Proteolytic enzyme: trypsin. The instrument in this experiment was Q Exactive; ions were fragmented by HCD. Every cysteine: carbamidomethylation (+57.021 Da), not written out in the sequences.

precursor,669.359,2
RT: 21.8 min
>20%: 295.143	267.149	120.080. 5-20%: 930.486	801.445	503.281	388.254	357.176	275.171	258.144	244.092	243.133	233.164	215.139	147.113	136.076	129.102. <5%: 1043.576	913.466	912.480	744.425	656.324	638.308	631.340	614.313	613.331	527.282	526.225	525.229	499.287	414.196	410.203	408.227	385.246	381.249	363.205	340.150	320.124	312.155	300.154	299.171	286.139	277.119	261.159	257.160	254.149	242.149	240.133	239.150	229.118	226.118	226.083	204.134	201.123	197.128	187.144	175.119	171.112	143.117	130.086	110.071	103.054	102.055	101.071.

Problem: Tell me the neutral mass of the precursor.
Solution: Take the m/z, subtract 1.00728, multiply what remains by 2, and you get 1336.703 Da.

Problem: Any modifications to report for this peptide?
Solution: No.

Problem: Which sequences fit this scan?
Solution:
  FFLEGLQDLQK (confidence 99%)

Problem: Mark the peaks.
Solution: 101.07 [imm Q], 102.06 [imm E], 120.08 [imm F], 129.10 [y_1-H2O], 130.09 [y_1-NH3], 143.12 [internal-GL-CO], 147.11 [y_1], 171.11 [internal-GL], 201.12 [internal-DL-CO], 215.14 [internal-LE-CO], 229.12 [internal-DL], 233.16 [internal-FL-CO], 242.15 [internal-LQ], 243.13 [internal-LE], 244.09 [internal-QD], 257.16 [y_2-H2O], 258.14 [y_2-NH3], 261.16 [internal-FL], 267.15 [a_2], 275.17 [y_2], 295.14 [b_2], 299.17 [internal-GLQ], 300.15 [internal-LEG], 357.18 [internal-LQD], 388.25 [y_3], 408.23 [b_3], 414.20 [internal-GLQD], 503.28 [y_4], 613.33 [y_5-H2O], 614.31 [y_5-NH3], 631.34 [y_5], 744.43 [y_6], 801.45 [y_7], 912.48 [y_8-H2O], 913.47 [y_8-NH3], 930.49 [y_8], 1043.58 [y_9]

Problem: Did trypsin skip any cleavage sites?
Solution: No site was missed.